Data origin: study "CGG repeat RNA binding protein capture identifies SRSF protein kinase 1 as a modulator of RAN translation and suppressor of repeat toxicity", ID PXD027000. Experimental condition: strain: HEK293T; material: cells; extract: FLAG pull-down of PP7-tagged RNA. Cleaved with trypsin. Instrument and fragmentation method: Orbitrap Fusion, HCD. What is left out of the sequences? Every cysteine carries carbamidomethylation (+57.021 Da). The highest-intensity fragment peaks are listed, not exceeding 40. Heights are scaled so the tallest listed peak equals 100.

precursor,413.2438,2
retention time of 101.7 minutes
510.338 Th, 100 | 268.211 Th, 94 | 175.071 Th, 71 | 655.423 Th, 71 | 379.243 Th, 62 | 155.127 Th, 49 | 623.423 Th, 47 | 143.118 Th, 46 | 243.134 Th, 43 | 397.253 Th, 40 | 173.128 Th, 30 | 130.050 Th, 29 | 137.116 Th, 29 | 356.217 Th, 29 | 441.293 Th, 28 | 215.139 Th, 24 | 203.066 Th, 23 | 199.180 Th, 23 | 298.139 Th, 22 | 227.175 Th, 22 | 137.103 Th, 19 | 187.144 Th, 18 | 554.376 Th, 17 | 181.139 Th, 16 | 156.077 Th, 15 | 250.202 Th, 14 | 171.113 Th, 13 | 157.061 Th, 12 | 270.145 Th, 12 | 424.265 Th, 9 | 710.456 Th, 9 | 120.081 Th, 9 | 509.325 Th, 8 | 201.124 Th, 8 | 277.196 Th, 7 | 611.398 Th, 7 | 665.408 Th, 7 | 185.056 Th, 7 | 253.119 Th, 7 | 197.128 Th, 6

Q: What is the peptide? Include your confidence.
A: DSLIELK[Label:13C(6)15N(2)] (prob. 99%)

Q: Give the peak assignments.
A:
y(1)-H2O	137.116
y(1)	155.127
internal SL-CO	173.128
a(2)	175.071
b(2)-H2O	185.056
internal LI-CO	199.180
internal SL	201.124
b(2)	203.066
internal IE-CO	215.139
internal LI	227.175
internal IE	243.134
y(2)-H2O	250.202
y(2)	268.211
b(3)-H2O	298.139
internal LIE	356.217
y(3)-H2O	379.243
y(3)	397.253
y(4)	510.338
y(5)	623.423
y(6)	710.456

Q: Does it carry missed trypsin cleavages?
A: No, none.

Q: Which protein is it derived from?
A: THO complex subunit 2 (THOC2, Q8NI27), residues 1426 to 1432.

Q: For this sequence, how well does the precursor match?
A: The theoretical value, m/z 413.2440, yields a relative error of -0.5 ppm.

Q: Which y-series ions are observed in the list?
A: y1, y2, y3, y4, y5 and y6.